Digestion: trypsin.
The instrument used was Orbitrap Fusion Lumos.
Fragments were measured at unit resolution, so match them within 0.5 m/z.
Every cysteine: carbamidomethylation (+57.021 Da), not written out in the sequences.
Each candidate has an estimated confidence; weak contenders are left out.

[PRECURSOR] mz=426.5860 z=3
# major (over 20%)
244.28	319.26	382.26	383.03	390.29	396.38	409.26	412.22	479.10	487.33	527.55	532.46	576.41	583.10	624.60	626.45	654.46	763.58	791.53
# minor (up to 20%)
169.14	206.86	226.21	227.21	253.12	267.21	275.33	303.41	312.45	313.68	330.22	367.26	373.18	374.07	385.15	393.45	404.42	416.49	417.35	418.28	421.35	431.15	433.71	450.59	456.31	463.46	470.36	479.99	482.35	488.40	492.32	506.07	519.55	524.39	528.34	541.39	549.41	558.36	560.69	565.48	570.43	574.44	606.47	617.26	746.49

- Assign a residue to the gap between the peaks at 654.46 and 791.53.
  For a gap of 137.07, the match is histidine (H), with residue mass 137.06.

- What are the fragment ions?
  y3 = 319.26, y4 = 390.29, y5 = 487.33, y10(2+) = 532.46, y11(2+) = 583.10, b5 = 541.39, b6 = 654.46, b7 = 791.53, b7(2+) = 396.38, a3 or y5(2+) = 244.28, y5 isotope = 488.40

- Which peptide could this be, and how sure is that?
  ITGRLIHPASGR - confident

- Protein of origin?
  Adenylate kinase 2, mitochondrial (AK2, A0A6J0U8C5), residues 144 to 155.

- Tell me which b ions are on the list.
  b5, b6 and b7.

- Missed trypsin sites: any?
  1, on the C-terminal side of R4.

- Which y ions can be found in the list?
  y3, y4, y5, y10 and y11.